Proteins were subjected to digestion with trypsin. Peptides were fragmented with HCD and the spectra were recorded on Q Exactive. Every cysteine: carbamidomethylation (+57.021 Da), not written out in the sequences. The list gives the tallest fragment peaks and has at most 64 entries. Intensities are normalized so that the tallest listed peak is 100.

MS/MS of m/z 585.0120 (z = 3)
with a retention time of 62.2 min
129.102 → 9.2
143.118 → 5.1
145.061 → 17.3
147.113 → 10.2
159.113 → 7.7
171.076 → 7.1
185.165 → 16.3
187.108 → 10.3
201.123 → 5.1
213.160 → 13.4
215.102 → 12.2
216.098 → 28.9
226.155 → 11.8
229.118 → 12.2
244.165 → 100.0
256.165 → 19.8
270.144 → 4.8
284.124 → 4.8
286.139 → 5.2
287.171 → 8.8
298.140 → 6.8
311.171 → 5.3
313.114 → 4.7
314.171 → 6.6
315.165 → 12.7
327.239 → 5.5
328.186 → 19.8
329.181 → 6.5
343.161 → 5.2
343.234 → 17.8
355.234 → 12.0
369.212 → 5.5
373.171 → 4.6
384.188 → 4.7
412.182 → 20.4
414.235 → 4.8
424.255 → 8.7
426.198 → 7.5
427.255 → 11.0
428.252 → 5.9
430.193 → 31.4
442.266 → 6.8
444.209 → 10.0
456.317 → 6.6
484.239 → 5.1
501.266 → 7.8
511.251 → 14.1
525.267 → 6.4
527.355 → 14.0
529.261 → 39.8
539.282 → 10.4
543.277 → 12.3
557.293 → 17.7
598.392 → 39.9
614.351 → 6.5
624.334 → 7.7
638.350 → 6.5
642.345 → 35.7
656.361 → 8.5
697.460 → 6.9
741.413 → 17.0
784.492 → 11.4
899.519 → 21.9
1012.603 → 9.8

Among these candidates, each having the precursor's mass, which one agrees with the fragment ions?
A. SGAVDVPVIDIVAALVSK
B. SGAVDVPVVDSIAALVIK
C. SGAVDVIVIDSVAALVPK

The answer is C. b and y ions matched in the spectrum: 6 for A, 6 for B and 17 for C.

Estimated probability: 90%
Fragment ions:
m/z 147.113: y1 +K
m/z 244.165: y2 +P
m/z 343.234: y3 +V
m/z 456.317: y4 +L
m/z 527.355: y5 +A
m/z 598.392: y6 +A
m/z 697.460: y7 +V
m/z 784.492: y8 +S
m/z 899.519: y9 +D
m/z 1012.603: y10 +I
m/z 145.061: b2 +SG
m/z 216.098: b3 +A
m/z 315.165: b4 +V
m/z 430.193: b5 +D
m/z 529.261: b6 +V
m/z 642.345: b7 +I
m/z 741.413: b8 +V
m/z 129.102: y1-H2O
m/z 226.155: y2-H2O
m/z 412.182: b5-H2O
m/z 511.251: b6-H2O
m/z 624.334: b7-H2O
m/z 287.171: a4
m/z 501.266: a6
m/z 614.351: a7
m/z 159.113: int. SV-CO
m/z 185.165: int. VI-CO
m/z 187.108: int. SV
m/z 201.123: int. ID-CO
m/z 213.160: int. VI
m/z 215.102: int. VD
m/z 229.118: int. ID
m/z 256.165: int. AAL
m/z 286.139: int. AVD
m/z 314.171: int. VDV
m/z 328.186: int. DVI
m/z 329.181: int. SVAA
m/z 343.161: int. GAVD
m/z 355.234: int. VAAL
m/z 373.171: int. DSVA
m/z 427.255: int. VDVI